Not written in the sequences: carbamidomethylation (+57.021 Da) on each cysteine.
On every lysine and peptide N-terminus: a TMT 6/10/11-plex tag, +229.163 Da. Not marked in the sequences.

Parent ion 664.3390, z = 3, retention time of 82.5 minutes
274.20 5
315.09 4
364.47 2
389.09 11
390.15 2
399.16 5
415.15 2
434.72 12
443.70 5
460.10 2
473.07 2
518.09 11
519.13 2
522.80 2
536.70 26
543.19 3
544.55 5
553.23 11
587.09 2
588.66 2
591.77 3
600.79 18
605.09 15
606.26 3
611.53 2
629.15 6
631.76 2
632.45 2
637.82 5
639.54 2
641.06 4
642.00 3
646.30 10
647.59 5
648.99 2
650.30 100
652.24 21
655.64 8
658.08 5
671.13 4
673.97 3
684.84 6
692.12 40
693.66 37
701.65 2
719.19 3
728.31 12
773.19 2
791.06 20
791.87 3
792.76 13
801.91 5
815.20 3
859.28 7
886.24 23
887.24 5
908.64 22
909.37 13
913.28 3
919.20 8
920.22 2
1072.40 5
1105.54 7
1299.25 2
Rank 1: EALQGSAWQVSSEDVR (prob. 0.99)
PTMs: only the fixed ones
Bond coverage: 13 of 15
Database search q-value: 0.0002
Protein match: Ribosomal biogenesis protein LAS1L (Las1l, A2BE28)
Location: 672-687
Organism: Mus musculus
Assignments:
274.20 5 y2+
315.09 4 ?
364.47 2 ?
389.09 11 y3+
390.15 2 y3+ isotope
399.16 5 ?
415.15 2 ?
434.72 12 ?
443.70 5 ?
460.10 2 ?
473.07 2 ?
518.09 11 y4+
519.13 2 y4+ isotope
522.80 2 ?
536.70 26 b8++
543.19 3 b3+
544.55 5 ?
553.23 11 y9++
587.09 2 y5-H2O+
588.66 2 y10++
591.77 3 b9-H2O++
600.79 18 b9++
605.09 15 y5+
606.26 3 y5+ isotope
611.53 2 ?
629.15 6 ?
631.76 2 ?
632.45 2 ?
637.82 5 ?
639.54 2 ?
641.06 4 ?
642.00 3 ?
646.30 10 ?
647.59 5 ?
648.99 2 ?
650.30 100 b10++
652.24 21 y12-NH3++ or y12-H2O++
655.64 8 ?
658.08 5 ?
671.13 4 b4+
673.97 3 ?
684.84 6 b11-H2O++
692.12 40 y6+
693.66 37 b11++
701.65 2 ?
719.19 3 ?
728.31 12 b5+
773.19 2 ?
791.06 20 y7+
791.87 3 y7+ isotope
792.76 13 b13-H2O++
801.91 5 b13++
815.20 3 b6+
859.28 7 b14++
886.24 23 b7+
887.24 5 b7+ isotope
908.64 22 b15++
909.37 13 ?
913.28 3 ?
919.20 8 y8+
920.22 2 y8+ isotope
1072.40 5 b8+
1105.54 7 y9+
1299.25 2 ?

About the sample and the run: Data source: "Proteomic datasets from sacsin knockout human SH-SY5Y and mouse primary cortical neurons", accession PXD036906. Sample: Mus musculus. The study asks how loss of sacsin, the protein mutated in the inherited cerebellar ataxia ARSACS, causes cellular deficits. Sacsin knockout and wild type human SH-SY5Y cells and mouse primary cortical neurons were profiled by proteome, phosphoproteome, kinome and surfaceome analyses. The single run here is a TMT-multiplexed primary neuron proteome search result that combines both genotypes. The digesting enzyme was trypsin. Method used for fragmentation: CID. Fragment tolerance: 0.5 m/z.